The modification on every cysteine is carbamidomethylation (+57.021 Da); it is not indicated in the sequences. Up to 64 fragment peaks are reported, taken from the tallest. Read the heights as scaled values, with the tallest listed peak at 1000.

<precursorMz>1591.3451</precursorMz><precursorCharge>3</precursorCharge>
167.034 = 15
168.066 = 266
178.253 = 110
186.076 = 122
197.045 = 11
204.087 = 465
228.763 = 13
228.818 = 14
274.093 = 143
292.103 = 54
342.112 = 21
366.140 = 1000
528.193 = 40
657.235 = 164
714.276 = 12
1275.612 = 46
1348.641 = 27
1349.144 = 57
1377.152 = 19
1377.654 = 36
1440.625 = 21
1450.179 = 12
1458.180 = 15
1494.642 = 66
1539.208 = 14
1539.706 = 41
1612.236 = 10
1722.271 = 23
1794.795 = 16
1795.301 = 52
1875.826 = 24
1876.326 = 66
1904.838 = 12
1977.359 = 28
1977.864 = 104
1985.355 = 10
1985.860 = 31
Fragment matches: none made
Assignment: no peptide assigned

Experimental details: Taxon: Homo sapiens. Protease used: trypsin. Fragmentation: HCD; instrument: Orbitrap Fusion Lumos.